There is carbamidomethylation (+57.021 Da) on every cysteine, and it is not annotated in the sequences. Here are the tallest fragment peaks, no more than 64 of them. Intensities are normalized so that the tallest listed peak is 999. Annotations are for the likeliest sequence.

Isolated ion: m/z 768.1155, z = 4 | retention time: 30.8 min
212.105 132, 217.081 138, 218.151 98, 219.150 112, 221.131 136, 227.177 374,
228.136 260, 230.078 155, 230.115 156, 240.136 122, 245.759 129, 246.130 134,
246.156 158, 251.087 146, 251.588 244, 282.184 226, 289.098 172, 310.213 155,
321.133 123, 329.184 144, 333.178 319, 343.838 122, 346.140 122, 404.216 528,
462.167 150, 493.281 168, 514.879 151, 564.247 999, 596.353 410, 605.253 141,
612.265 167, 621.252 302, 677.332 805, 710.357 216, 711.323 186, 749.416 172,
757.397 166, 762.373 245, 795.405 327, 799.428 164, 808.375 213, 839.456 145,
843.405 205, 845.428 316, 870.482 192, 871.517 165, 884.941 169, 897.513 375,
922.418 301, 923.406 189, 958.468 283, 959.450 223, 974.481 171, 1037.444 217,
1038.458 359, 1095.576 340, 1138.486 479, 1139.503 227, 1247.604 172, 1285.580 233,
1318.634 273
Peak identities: 333.178 [y(3)+], 404.216 [y(4)+], 564.247 [y(5)+], 677.332 [y(6)+], 808.375 [y(7)+], 922.418 [y(8)+], 1037.444 [y(9)+], 1138.486 [y(10)+], 228.136 [b(2)+], 710.357 [b(6)-H2O+], 289.098 [int. CAG], 462.167 [int. TDNM]
Plausible peptides:
  QVKEENPTVRPEDYVFTDNMICAGEK [high]
Elemental formula: C131H205N35O46S2; Theoretical neutral mass: 3068.4219 Da; Mass error: +3.6 ppm; Share of listed intensity explained: 32%; Protein match: Complement C1s-1 subcomponent (C1s1, Q8CG14); Residues whose order the peaks leave open: Q1-V2, K3-F16, G24-K26

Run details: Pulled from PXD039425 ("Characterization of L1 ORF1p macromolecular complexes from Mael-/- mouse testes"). Sample from Mus musculus. Conditions of this sample: strain: C57BL/6; material: testis extract; genotype: Mael knockout; time: 3 months of age; treatment: anti-ORF1p immunoprecipitation; rnase treatment: none. The digestion used trypsin. Spectra were acquired by HCD fragmentation; the instrument was Q Exactive.